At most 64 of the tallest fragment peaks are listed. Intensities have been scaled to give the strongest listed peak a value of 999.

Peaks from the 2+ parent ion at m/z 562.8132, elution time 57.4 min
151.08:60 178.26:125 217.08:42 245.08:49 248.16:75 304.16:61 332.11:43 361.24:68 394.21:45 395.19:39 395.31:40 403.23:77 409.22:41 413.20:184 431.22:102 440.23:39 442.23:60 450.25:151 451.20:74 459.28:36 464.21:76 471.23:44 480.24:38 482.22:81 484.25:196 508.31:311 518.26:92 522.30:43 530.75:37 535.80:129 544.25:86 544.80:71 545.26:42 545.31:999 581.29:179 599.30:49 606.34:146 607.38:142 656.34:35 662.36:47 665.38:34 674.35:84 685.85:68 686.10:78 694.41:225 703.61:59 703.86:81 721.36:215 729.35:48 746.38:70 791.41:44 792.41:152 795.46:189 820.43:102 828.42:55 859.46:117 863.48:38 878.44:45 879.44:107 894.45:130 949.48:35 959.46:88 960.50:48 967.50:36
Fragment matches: 508.31 is y4; 694.41 is y6; 795.46 is y7; 413.20 is b4-18; 607.38 is y5; 859.46 is b8-18; 248.16 is y2; 746.38 is b7-18; 361.24 is y3; 599.30 is b6-18; 960.50 is b9-18; 217.08 is b2
Proposed sequence: ESITSVFITK
P(correct): 99%
Could also be: none found
Elemental formula: C51H85N11O17
Explained intensity: 24%
Bonds covered: 7 of 9
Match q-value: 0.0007
Observed mass: 1123.612 Da
Residues whose order the peaks leave open: E1-S2, T9-K10
Apparently also in the isolation window: GVFVDGVFQR/2 at m/z 562.30, with 304.16 is b3; 403.23 is b4; 450.25 is y3; 518.26 is b5; 606.34 is y5; 674.35 is b7; 721.36 is y6; 820.43 is y7; 949.48 is b9; 967.50 is y8

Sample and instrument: Source species: Homo sapiens. These peptides were analyzed without prior protease digestion. Data were collected with CID fragmentation on Orbitrap Fusion Lumos.